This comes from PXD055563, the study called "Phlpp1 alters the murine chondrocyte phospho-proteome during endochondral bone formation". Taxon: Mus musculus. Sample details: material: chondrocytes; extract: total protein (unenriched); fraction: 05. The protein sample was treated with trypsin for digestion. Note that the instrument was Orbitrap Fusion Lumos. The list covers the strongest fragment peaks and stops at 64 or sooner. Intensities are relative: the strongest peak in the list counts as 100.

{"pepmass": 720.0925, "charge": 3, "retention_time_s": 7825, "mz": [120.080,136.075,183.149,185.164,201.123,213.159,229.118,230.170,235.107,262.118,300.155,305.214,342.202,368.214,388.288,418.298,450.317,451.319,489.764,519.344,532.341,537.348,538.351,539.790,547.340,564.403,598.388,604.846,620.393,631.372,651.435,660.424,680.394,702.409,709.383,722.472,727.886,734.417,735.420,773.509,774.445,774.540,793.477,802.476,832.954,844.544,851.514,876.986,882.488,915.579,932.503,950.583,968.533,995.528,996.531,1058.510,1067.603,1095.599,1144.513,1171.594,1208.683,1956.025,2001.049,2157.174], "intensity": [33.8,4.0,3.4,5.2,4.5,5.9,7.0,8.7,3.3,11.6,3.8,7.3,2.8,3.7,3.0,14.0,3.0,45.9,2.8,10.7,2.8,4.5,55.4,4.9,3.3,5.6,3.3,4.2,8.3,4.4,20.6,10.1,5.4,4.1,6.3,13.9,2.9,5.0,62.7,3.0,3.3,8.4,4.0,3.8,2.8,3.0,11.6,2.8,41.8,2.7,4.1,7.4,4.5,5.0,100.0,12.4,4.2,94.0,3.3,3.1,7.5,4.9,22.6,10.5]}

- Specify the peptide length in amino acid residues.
  It contains 14 residues.

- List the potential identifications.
  [TMTpro]-LTTDFNVIVQ[Deamidated]ALSK[TMTpro]
Probability: 0.99

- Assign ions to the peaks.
  120.080	immonium F
185.164	internal-VI-CO
201.123	internal-LS
213.159	internal-VI
229.118	internal-VQ[Deamidated]
262.118	internal-FN
300.155	internal-VQ[Deamidated]A
305.214	cleaved tag
342.202	internal-IVQ[Deamidated]
418.298	b1
451.319	y1
519.344	b2
532.341	y7++
538.351	y2
620.393	b3
651.435	y3
722.472	y4
735.420	b4
851.514	y5
882.488	b5
950.583	y6
968.533	a6
996.531	b6
1067.603	a7
1095.599	b7
1208.683	b8